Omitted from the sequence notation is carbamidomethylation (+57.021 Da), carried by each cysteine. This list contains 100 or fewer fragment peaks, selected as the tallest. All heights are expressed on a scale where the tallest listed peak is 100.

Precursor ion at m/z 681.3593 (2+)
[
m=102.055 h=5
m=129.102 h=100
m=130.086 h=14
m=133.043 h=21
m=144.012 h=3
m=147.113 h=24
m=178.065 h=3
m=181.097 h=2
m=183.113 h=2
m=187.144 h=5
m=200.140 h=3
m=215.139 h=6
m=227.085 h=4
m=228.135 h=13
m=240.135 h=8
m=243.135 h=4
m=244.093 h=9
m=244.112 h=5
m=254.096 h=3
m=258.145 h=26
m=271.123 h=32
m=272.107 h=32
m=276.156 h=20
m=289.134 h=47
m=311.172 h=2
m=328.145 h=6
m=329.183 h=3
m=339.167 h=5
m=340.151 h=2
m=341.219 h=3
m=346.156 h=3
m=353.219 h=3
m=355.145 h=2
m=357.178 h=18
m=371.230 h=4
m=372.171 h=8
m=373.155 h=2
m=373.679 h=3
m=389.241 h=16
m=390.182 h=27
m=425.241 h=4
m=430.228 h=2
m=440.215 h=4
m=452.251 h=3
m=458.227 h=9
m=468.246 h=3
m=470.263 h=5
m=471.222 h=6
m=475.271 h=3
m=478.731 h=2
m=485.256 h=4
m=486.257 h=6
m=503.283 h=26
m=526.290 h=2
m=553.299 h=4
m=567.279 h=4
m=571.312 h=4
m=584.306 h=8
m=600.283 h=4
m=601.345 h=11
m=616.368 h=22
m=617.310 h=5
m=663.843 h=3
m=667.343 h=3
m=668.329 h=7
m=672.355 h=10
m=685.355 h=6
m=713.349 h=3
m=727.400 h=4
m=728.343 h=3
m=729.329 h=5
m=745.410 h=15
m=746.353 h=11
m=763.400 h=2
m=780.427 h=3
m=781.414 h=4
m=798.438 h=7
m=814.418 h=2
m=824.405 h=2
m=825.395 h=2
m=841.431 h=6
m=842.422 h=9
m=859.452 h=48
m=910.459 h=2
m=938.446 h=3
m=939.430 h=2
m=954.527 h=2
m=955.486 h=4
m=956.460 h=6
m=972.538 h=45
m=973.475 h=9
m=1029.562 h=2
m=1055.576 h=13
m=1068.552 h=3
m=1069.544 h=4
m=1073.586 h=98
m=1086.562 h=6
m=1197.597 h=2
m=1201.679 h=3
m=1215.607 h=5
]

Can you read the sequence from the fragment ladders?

The 2+ precursor at m/z 681.3593 corresponds to a neutral mass of 1360.704 Da.

y ladder, read from the C-terminal end, beginning with water plus a proton (19.018):
y1 147.113: +128.095 = K
y2 276.156: +129.043 = E
y3 389.241: +113.085 = L/I
y5 616.368: +227.127 = a gap, perhaps A + R, or L/I + N, or Q + V
y6 745.410: +129.042 = E
y8 972.538: +227.128 = a gap, perhaps A + R, or L/I + N, or Q + V
y9 1073.586: +101.048 = T
y10 1201.679: +128.093 = K
From: last y ion; to: whole peptide (MH+); difference: 160.03 = C(+57.02)

b ladder, starting at 1.007 for a proton, read from the N-terminus:
b2 289.134: +288.127 = a gap, perhaps C(+57.02) + K
b3 390.182: +101.048 = T
b5 617.310: +227.128 = a gap, perhaps A + R, or L/I + N, or Q + V
b6 746.353: +129.043 = E
b8 973.475: +227.122 = a gap, perhaps A + R, or L/I + N, or Q + V
b9 1086.562: +113.087 = L/I
b10 1215.607: +129.045 = E
The last b ion falls 128.09 short of MH+ minus water, which corresponds to K

Reading, N- to C-terminus: CKT{227.128}E{227.122}LEK (unresolved stretches are given as masses). Leu and Ile weigh the same, so both are written L.

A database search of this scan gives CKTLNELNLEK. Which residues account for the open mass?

LN accounts for the 227.128 gap (calc. 227.127).
LN accounts for the 227.122 gap (calc. 227.127).
The whole peptide comes to 1360.702 Da, against 1360.704 measured.

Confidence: 99%
Matched peaks:
y(1): 147.113
y(2): 276.156
y(3): 389.241
y(5): 616.368
y(6): 745.410
y(8): 972.538
y(9): 1073.586
y(10): 1201.679
y(10)²⁺: 601.345
b(2): 289.134
b(3): 390.182
b(5): 617.310
b(6): 746.353
b(6)²⁺: 373.679
b(8): 973.475
b(9): 1086.562
b(10): 1215.607
y(1)-H2O: 129.102
y(1)-NH3: 130.086
y(2)-H2O: 258.145
y(3)-H2O: 371.230
y(6)-H2O: 727.400
y(8)-H2O: 954.527
y(9)-H2O: 1055.576
b(2)-H2O: 271.123
b(2)-NH3: 272.107
b(3)-H2O: 372.171
b(3)-NH3: 373.155
b(4)-H2O: 485.256
b(5)-NH3: 600.283
b(6)-H2O: 728.343
b(6)-NH3: 729.329
b(7)-H2O: 841.431
b(8)-NH3: 956.460
b(8)-NH3²⁺: 478.731
b(9)-H2O: 1068.552
b(9)-NH3: 1069.544
b(10)-H2O: 1197.597
a(1): 133.043
precursor-H2O²⁺: 672.355
int. TL-CO: 187.144
int. LN-CO: 200.140
int. TL: 215.139
int. LN: 228.135
int. EL: 243.135
int. NE: 244.093
int. TLN-H2O: 311.172
int. TLN: 329.183
int. LNE-H2O: 339.167
int. LNL: 341.219
int. LNE: 357.178
int. TLNE: 458.227
int. LNEL: 470.263
int. NELN: 471.222
imm(E): 102.055